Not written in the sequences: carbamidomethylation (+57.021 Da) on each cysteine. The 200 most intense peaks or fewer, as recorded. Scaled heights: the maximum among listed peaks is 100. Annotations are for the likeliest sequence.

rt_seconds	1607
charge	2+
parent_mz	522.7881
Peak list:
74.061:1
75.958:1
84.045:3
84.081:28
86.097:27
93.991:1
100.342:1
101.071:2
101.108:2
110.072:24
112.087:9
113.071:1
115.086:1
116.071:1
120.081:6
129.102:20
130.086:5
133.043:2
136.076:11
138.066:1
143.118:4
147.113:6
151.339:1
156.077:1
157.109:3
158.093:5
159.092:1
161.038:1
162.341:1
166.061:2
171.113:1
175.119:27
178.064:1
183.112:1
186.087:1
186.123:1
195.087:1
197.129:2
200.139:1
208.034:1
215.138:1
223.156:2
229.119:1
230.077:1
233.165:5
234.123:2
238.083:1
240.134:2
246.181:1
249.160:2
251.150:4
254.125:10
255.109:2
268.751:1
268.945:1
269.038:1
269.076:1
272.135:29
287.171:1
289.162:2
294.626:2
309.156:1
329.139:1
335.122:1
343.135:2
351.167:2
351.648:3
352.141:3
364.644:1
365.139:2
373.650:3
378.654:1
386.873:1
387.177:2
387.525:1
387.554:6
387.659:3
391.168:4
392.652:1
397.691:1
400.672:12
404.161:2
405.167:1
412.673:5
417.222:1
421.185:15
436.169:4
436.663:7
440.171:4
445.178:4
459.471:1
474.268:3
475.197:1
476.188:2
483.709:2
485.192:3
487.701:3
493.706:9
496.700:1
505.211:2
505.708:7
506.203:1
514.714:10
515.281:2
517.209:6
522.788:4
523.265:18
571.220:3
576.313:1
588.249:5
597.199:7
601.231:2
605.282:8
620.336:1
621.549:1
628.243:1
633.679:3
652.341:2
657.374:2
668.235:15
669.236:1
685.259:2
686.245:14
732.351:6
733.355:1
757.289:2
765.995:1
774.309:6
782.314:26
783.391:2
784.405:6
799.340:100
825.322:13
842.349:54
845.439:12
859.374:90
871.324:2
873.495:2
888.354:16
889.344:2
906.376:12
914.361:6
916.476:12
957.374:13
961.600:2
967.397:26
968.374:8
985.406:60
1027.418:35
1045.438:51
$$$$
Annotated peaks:
ion	m/z
y1 +R	175.119
y4 +ALD	474.268
y6 +EE	732.351
y7 +L	845.439
y8 +A	916.476
b2 +KA	200.139
y1-H2O	157.109
y1-NH3	158.093
y2-H2O	272.135
b2-NH3	183.112
a1	101.108
parent(2+)	522.788
immonium E-H2O	84.045
immonium K-NH3	84.081
immonium L/I	86.097
immonium R-NH3	112.087
y6 M+1	733.355
Leading candidate: KALEEALDR - highly likely
Theoretical neutral mass: 1043.5611 Da
Share of listed intensity explained: 16%
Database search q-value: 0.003

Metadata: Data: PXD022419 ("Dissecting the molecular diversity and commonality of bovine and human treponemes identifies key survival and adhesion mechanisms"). The sample: organism: Treponema phagedenis; material: cell pellet. Protein digestion was performed with trypsin. Analysis was carried out on Q Exactive.